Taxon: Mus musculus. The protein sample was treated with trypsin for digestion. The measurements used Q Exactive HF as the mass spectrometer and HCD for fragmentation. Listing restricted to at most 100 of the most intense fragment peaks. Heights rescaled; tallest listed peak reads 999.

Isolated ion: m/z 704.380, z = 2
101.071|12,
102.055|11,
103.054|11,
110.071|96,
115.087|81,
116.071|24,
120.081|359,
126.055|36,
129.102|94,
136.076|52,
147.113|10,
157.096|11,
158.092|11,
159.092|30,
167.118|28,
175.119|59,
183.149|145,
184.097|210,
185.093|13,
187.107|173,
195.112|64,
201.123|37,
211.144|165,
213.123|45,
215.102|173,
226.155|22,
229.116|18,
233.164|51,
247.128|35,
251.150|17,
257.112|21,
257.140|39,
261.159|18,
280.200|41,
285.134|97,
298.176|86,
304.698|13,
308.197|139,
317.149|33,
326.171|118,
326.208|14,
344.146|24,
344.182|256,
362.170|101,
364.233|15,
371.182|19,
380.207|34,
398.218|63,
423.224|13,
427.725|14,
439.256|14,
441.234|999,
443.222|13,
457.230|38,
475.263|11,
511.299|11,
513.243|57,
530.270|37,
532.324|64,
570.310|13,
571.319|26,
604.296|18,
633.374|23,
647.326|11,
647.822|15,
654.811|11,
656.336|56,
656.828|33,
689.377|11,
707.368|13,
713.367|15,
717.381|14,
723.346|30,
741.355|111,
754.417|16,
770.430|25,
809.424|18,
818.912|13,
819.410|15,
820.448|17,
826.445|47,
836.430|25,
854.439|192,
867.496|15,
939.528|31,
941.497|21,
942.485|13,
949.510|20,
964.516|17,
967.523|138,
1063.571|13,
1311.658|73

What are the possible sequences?
HFIDK(+100.02)LLPPID
Probability: 0.99
Next best: none close

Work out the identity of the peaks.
[(110.071, "H immonium"), (120.081, "F immonium"), (167.118, "internal PP-CO"), (183.149, "internal LP-CO"), (195.112, "internal PP"), (211.144, "internal LP"), (229.116, "y2-H2O"), (233.164, "internal FI-CO"), (247.128, "y2"), (257.140, "a2"), (261.159, "internal FI"), (285.134, "b2"), (308.197, "internal LPP"), (326.171, "y3-H2O"), (344.146, "internal DK(+100.02)"), (344.182, "y3"), (371.182, "b5++"), (380.207, "b3-H2O"), (398.218, "b3"), (423.224, "y4-H2O"), (427.725, "b6++"), (439.256, "y7-H2O++"), (441.234, "y4"), (457.230, "internal IDK(+100.02)"), (475.263, "b7-H2O++"), (513.243, "b4"), (570.310, "internal IDK(+100.02)L"), (604.296, "internal FIDK(+100.02)"), (723.346, "b5-H2O"), (741.355, "b5"), (826.445, "a6"), (836.430, "b6-H2O"), (854.439, "b6"), (939.528, "a7"), (949.510, "b7-H2O"), (967.523, "b7")]